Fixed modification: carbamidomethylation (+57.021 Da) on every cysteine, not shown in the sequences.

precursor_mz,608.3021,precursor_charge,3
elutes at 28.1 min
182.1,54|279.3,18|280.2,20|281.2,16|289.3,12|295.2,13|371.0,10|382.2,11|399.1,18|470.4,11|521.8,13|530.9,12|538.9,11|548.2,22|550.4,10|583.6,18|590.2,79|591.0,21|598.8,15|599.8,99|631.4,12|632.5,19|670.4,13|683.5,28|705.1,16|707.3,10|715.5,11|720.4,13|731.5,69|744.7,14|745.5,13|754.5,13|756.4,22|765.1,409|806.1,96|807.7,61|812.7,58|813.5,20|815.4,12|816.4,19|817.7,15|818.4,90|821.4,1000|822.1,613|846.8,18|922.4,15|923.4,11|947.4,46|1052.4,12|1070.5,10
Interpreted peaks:
mz,ion
182.1,y1 +Y
806.1,y13(2+)
590.2,b10(2+)
683.5,b12(2+) +DA
765.1,b13(2+) +Y
821.4,b14(2+) +I
548.2,b14(3+)
812.7,b14-18(2+)
Best match: LVEDHITNKEDAYIY, almost certain, 99%
Chemical formula: C82H123N19O28; Monoisotopic mass: 1821.8785 Da; Precursor error: +3.3 ppm; Bonds covered: 5 of 14; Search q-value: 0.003; Protein match: ATP synthase gamma chain (atpG, A0A1F2PFK0); Measured neutral mass: 1821.884 Da; Specificity: one end was not made by the enzyme; Order not fixed by the main ion series: L1-V2, E3-E10, D11-A12

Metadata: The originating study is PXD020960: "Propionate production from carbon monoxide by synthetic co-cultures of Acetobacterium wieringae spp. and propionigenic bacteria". Organisms in this study: Acetobacterium wieringae and Anaerotignum neopropionicum DSM 3847. The study asks how a synthetic co-culture of the carboxydotrophic acetogen Acetobacterium wieringae strain JM and the propionigenic Anaerotignum neopropionicum converts carbon monoxide into propionate. Co-cultures grown on CO with acetate were sampled for proteomics at the acetogenic phase (day 4) and at later propionigenic phases (days 11 and 15); gel lanes were cut into slices and measured separately. Sample conditions: strain: Acetobacterium wieringae strain JM + Anaerotignum neopropionicum DSM 3847; material: cell pellet; treatment: carbon monoxide with 20 mM acetate; medium: basal medium with 1 mM formate, 0.1 g/L yeast extract, 20 mM acetate, CO/N2/CO2 (50:30:20) headspace; time: day 15; extract: SDS lysate, in-gel trypsin digest; fraction: gel slice 3. The protease used was trypsin. The fragmentation method was CID, and the measurements were made on LTQ Orbitrap. The fragment scans are low resolution (about ±0.5 m/z).